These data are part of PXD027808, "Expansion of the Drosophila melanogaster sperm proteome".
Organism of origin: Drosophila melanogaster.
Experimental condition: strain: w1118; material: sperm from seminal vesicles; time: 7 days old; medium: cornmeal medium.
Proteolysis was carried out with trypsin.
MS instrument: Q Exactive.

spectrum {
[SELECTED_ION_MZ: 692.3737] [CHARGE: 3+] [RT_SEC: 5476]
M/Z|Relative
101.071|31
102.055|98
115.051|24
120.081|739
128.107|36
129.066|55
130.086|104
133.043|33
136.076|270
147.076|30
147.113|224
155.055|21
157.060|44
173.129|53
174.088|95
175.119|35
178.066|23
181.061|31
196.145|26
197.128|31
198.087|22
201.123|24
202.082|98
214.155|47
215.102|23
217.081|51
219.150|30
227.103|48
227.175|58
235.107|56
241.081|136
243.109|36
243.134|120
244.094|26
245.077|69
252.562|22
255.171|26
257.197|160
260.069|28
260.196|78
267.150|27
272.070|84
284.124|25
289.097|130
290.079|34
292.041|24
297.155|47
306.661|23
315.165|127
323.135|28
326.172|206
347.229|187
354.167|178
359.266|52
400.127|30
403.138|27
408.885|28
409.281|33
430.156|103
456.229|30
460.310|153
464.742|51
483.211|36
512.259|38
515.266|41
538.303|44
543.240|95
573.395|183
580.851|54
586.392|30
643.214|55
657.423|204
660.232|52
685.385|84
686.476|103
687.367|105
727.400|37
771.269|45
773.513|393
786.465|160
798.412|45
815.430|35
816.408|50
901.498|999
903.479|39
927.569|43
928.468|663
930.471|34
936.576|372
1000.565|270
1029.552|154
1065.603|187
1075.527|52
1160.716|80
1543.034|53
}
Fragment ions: 147.113 -> y1, 260.196 -> y2, 359.266 -> y3, 586.392 -> y5, 657.423 -> y6, 786.465 -> y7, 901.498 -> y8, 1000.565 -> y9, 202.082 -> b2, 315.165 -> b3, 685.385 -> b6, 928.468 -> b8, 464.742 -> b8 2+, 1075.527 -> b9, 130.086 -> y1-NH3, 297.155 -> b3-H2O, 456.229 -> b8-NH3 2+, 174.088 -> a2, 173.129 -> int SL-CO, 201.123 -> int SL, 215.102 -> int VD, 217.081 -> int DE-CO, 243.134 -> int EL, 244.094 -> int QD, 245.077 -> int DE, 430.156 -> int DEAN, 101.071 -> imm(Q), 102.055 -> imm(E), 120.081 -> imm(F)
Likeliest peptide: NSLKELQDFVDEANIVLK
How sure: high, 99%
Theoretical neutral mass: 2074.0946 Da
Mass error: +2.2 ppm
Intensity explained: 49%
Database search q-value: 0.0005
Precursor neutral mass: 2074.099 Da
Residues the ladder does not order: N1-S2, K4-L6, Q7-D8, N14-I15